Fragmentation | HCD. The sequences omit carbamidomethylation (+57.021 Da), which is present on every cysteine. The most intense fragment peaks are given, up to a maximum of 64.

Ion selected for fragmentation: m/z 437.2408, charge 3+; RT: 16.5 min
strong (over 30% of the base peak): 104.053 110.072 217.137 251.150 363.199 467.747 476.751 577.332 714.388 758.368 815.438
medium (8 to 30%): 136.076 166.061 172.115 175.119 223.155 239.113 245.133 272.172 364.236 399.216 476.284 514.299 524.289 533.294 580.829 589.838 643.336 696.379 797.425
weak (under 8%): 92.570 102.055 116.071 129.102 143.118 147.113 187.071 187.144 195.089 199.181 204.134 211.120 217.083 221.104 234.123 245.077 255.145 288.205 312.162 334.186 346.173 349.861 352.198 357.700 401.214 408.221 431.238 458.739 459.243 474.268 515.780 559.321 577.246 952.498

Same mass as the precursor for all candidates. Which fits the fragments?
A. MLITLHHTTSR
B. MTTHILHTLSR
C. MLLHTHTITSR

Answer: C
How many b and y ions match? 8 for A, 3 for B and 14 for C.

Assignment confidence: very strong
Fragment assignments: 175.12 y1, 363.20 y3, 476.28 y4, 577.33 y5, 714.39 y6, 357.70 y6++, 815.44 y7, 408.22 y7++, 952.50 y8, 476.75 y8++, 533.29 y9++, 589.84 y10++, 245.13 b2, 474.27 b8++, 346.17 y3-NH3, 559.32 y5-H2O, 696.38 y6-H2O, 797.43 y7-H2O, 399.22 y7-H2O++, 467.75 y8-H2O++, 524.29 y9-H2O++, 580.83 y10-H2O++, 515.78 b9-H2O++, 217.14 a2, 431.24 p-H2O+++, 211.12 internal-HT-CO, 221.10 internal-HT-H2O, 223.16 internal-LH-CO, 239.11 internal-HT, 251.15 internal-LH, 334.19 internal-LHT-H2O, 352.20 internal-LHT, 364.24 internal-LLH, 104.05 immonium M, 110.07 immonium H